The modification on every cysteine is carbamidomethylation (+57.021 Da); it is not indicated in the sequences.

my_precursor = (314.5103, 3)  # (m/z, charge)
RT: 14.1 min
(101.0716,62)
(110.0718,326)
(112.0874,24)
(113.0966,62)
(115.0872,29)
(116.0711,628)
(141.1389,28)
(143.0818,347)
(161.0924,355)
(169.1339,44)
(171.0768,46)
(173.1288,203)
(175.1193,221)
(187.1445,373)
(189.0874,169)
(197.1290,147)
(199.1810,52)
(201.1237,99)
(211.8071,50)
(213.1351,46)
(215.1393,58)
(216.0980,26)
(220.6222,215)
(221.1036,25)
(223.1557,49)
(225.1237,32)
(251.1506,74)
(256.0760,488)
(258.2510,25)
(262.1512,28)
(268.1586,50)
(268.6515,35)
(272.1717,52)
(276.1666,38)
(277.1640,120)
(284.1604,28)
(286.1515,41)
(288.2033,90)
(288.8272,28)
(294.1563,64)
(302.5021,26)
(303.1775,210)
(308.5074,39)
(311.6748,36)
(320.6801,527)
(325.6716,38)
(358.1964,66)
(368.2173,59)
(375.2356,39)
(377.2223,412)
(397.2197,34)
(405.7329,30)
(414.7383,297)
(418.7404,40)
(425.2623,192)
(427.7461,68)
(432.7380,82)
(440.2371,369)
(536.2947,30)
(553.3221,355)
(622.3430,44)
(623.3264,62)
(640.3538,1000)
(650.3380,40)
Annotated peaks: y1 175.1193 | y2 303.1775 | y3 440.2371 | y3 2+ 220.6222 | y4 553.3221 | y4 2+ 277.1640 | y5 640.3538 | y5 2+ 320.6801 | y6 2+ 377.2223 | y7 2+ 427.7461 | b2 189.0874 | y2-NH3 286.1515 | y4-NH3 536.2947 | y4-NH3 2+ 268.6515 | y5-H2O 622.3430 | y5-NH3 623.3264 | y5-H2O 2+ 311.6748 | y6-H2O 2+ 368.2173 | y7-H2O 2+ 418.7404 | b2-H2O 171.0768 | b3-H2O 284.1604 | a2 161.0924 | prec-H2O 3+ 308.5074 | internal-LS-CO 173.1288 | internal-TL-CO 187.1445 | internal-TL-H2O 197.1290 | internal-LS 201.1237 | internal-TL 215.1393 | internal-LH-CO 223.1557 | internal-LH 251.1506 | imm. Q 101.0716 | imm. H 110.0718 | imm. R-NH3 112.0874
Match: STLSLHQR - 98%
Calculated mass: 940.5090 Da | Precursor mass error: +0.0 ppm | Explained intensity: 66% | Bond coverage: 7 of 7 | Taxon: Homo sapiens | Measured neutral mass: 940.509 Da | Order taken from the database: none

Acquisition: Taxon: Homo sapiens. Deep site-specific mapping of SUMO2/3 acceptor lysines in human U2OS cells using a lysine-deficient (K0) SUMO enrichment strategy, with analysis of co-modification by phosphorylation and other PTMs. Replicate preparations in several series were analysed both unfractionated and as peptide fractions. Conditions of this sample: strain: U2OS; material: cells; method: Q Exactive HF; fraction: F4. The peptides come from proteins digested with trypsin. The fragmentation method was HCD.